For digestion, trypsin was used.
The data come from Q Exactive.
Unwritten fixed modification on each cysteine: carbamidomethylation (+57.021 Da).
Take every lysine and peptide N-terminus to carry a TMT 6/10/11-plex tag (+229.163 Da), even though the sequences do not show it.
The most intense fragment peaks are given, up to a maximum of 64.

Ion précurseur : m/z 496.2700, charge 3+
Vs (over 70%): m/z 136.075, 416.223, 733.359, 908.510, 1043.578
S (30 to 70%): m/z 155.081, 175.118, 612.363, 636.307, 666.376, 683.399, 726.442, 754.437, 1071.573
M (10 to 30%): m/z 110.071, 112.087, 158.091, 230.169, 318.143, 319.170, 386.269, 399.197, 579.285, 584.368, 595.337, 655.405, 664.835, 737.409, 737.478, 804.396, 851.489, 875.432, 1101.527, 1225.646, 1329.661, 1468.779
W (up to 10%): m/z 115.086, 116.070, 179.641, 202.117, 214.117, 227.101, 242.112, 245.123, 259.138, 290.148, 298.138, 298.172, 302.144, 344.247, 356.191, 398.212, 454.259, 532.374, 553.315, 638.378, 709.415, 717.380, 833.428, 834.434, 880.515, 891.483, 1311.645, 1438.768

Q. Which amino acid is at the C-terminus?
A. R = arginine.

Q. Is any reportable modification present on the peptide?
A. No, there is none to report.

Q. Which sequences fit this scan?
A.
  RPEAAPGYPGSR	0.99

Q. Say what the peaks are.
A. 112.087 is imm. R-NH3, 136.075 is imm. Y, 155.081 is internal-PG, 158.091 is y1-NH3, 175.118 is y1, 227.101 is internal-PE, 230.169 is tag ion, 242.112 is internal-PGS, 245.123 is y2-NH3, 290.148 is y5++, 298.138 is internal-PEA, 298.172 is b3-NH3++, 302.144 is y3-NH3, 318.143 is internal-PGY, 319.170 is y3, 386.269 is b1, 398.212 is y4-H2O, 399.197 is y4-NH3, 416.223 is y4, 579.285 is y5, 584.368 is a3, 595.337 is b3-NH3, 612.363 is b3, 636.307 is y6, 655.405 is a4, 666.376 is b4-NH3, 683.399 is b4, 726.442 is a5, 733.359 is y7, 737.409 is b5-NH3, 754.437 is b5, 804.396 is y8, 851.489 is b6, 875.432 is y9, 880.515 is a7, 891.483 is b7-NH3, 908.510 is b7, 1043.578 is a8, 1071.573 is b8, 1101.527 is y11, 1225.646 is b10

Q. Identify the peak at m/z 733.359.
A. That's y7 at m/z 733.359, in other words the last 7 residues (PGYPGSR), charge 1+.

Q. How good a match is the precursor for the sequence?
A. The expected m/z is 496.2703, making the error -0.6 ppm.

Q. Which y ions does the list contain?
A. y1, y3, y4, y5, y6, y7, y8, y9 and y11.

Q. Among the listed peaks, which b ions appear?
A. b1, b3, b4, b5, b6, b7, b8 and b10.